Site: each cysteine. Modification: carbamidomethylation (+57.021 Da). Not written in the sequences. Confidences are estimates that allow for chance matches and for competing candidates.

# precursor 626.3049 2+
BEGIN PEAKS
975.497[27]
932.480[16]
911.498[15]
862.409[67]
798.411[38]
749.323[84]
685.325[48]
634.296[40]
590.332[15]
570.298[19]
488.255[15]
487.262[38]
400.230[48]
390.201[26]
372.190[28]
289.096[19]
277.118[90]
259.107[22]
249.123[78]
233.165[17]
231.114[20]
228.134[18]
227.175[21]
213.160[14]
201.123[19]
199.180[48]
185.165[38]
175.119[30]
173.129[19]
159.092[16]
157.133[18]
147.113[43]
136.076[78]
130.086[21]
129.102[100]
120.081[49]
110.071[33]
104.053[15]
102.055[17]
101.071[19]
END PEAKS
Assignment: EFLLDM(+15.99)SPAGR
Match confidence: 99%
Modified residues: oxidation on M6 | Chemical formula: C54H86N14O18S | Precursor error: -1.0 ppm | Share of listed intensity explained: 62% | Order taken from the database: E1-F2, P8-G10
Assigned peaks: 175.119 [y1], 400.230 [y4], 487.262 [y5], 634.296 [y6], 749.323 [y7], 862.409 [y8], 975.497 [y9], 488.255 [y9++], 277.118 [b2], 390.201 [b3], 570.298 [y6-CH4SO], 685.325 [y7-CH4SO], 798.411 [y8-CH4SO], 911.498 [y9-CH4SO], 259.107 [b2-H2O], 372.190 [b3-H2O], 102.055 [a1], 249.123 [a2], 199.180 [LL-CO internal], 227.175 [LL internal], 104.053 [immonium M], 120.081 [immonium F]

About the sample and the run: Digest: trypsin.